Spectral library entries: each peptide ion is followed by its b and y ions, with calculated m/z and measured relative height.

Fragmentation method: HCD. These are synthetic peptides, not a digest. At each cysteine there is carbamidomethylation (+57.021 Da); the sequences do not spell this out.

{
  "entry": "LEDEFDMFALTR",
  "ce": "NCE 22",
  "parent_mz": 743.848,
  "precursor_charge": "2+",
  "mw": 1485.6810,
  "moz": [175.119,243.134,276.167,358.161,389.251,460.288,487.203,607.356,622.784,634.272,738.397,749.299,853.424,880.339,1000.492,1027.408,1098.445,1129.535,1211.529,1244.562],
  "rel": [150,539,220,230,240,290,260,310,70,160,260,180,559,100,559,60,50,180,70,999],
  "ann": ["y_1+","b_2+","y_2+","b_3+","y_3+","y_4+","b_4+","y_5+","y_10++","b_5+","y_6+","b_6+","y_7+","b_7+","y_8+","b_8+","b_9+","y_9+","b_10+","y_10+"]
}

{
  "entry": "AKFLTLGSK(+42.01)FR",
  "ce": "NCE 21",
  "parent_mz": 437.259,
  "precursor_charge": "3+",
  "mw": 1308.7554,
  "moz": [175.119,200.139,246.650,281.173,290.166,318.677,322.187,337.715,347.208,375.219,425.743,460.292,492.293,555.819,561.340,579.325,619.866,636.346,674.424,731.445,749.430,850.478],
  "rel": [30,70,40,40,120,270,220,40,20,140,30,60,180,10,330,270,20,999,80,60,90,20],
  "ann": ["y_1+","b_2+","y_3++","b_5++","y_4++","y_5++","y_2+","b_6++","b_3+","y_6++","y_7++","b_4+","y_3+","y_9++","b_5+","y_4+","y_10++","y_5+","b_6+","b_7+","y_6+","y_7+"]
}

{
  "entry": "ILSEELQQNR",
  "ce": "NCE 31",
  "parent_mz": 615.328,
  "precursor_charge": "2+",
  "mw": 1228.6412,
  "moz": [175.119,227.175,289.162,314.207,417.220,502.244,545.279,558.786,572.293,658.363,787.406,916.448,1003.480,1116.564],
  "rel": [30,210,50,40,100,10,180,20,30,190,200,150,999,130],
  "ann": ["y_1+","b_2+","y_2+","b_3+","y_3+","y_8++","y_4+","y_9++","b_5+","y_5+","y_6+","y_7+","y_8+","y_9+"]
}